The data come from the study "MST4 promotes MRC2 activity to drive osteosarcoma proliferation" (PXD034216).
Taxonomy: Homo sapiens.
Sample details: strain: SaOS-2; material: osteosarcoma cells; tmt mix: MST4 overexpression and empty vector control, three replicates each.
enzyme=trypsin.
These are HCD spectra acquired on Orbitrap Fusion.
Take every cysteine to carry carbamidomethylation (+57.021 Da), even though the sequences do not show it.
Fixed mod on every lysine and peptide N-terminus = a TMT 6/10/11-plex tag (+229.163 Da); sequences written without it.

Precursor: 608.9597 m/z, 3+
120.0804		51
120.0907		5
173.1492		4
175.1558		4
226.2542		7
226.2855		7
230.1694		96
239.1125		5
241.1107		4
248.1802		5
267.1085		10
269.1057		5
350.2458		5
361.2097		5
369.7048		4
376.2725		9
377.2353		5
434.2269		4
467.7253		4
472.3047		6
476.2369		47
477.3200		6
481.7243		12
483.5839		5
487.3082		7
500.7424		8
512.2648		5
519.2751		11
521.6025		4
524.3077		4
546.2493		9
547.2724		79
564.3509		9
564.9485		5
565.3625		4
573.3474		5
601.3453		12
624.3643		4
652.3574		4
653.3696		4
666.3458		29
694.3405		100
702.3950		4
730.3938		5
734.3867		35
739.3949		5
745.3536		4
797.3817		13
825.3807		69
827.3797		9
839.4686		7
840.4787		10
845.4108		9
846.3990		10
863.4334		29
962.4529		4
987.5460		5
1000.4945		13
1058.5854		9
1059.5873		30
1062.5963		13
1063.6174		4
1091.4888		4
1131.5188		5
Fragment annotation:
* 734.3867 = y4
* 863.4334 = y5 +E
* 1000.4945 = y6 +H
* 500.7424 = y6²⁺
* 1131.5188 = y7 +M
* 361.2097 = b1 +M
* 476.2369 = b2 +D
* 547.2724 = b3 +A
* 694.3405 = b4 +F
* 825.3807 = b5 +M
* 962.4529 = b6 +H
* 481.7243 = b6²⁺
* 1091.4888 = b7 +E
* 546.2493 = b7²⁺
* 845.4108 = y5-H2O
* 846.3990 = y5-NH3
* 519.2751 = a3
* 666.3458 = a4
* 797.3817 = a5
* 239.1125 = internal-HE-CO
* 241.1107 = internal-MH-CO
* 267.1085 = internal-HE
* 269.1057 = internal-MH
* 472.3047 = internal-KN
* 487.3082 = internal-EK
* 601.3453 = internal-EKN
* 624.3643 = internal-HEK
* 730.3938 = internal-EKNE
* 120.0804 = immonium F
* 230.1694 = tag ion
What it could be: {"MDAFMHEKNED": "99%"}
Mods: only the fixed ones; Elemental formula: C72[13C]8H123N17[15N]2O25S2; Calculated monoisotopic mass: 1823.8588 Da; Error: -0.8 ppm; Intensity explained: 76%; Taxon: Homo sapiens